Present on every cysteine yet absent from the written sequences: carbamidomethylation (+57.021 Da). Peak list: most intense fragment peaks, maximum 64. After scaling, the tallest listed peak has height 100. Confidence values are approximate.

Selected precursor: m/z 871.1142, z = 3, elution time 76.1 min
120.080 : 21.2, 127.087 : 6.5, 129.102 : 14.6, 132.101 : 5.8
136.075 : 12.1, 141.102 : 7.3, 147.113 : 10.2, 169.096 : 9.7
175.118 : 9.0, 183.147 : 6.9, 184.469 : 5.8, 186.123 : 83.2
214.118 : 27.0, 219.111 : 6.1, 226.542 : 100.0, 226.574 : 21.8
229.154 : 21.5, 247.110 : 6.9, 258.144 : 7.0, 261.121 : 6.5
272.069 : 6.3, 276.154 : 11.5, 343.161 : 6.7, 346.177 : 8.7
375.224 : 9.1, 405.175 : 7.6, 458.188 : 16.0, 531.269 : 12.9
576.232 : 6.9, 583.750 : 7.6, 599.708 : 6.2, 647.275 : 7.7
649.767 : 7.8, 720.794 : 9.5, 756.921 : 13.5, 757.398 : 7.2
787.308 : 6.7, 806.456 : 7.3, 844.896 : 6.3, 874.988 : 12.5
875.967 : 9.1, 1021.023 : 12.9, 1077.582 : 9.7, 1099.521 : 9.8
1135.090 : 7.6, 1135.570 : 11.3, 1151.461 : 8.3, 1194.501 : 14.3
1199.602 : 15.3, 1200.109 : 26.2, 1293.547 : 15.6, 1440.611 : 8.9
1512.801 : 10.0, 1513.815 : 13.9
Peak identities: 129.102 [y1-H2O] | 136.075 [imm Y] | 147.113 [y1] | 186.123 [a2] | 214.118 [b2] | 258.144 [y2-H2O] | 276.154 [y2] | 343.161 [b3] | 375.224 [y3] | 458.188 [b4] | 756.921 [y14++] | 806.456 [y15++] | 874.988 [y16++] | 1021.023 [y18++] | 1077.582 [y19++] | 1099.521 [b9] | 1135.090 [y20++] | 1199.602 [y21++] | 1200.109 [y21++ isotope] | 1512.801 [y14] | 1513.815 [y14 isotope]
Candidate: NVEDIYEHVGPDQAKLESVLVEK
Conf.: 0.90
Other candidates: none close
Modifications: none
Molecular formula: C115H183N29O40
Backbone bonds with an ion: 10 of 22
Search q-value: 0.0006
Source protein: Reverse gyrase (rgy, A0ABX5QV74)
Taxon: Fervidobacterium changbaicum
Residues the ladder does not order: N1-V2, Y6-E7, G10-L20

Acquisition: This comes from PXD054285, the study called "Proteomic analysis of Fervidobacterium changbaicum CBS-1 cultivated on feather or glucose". The material is from Fervidobacterium changbaicum. Sample details: strain: CBS-1; genome: CP026721. The proteins were cleaved with trypsin. The spectra were recorded on Orbitrap Exploris 480.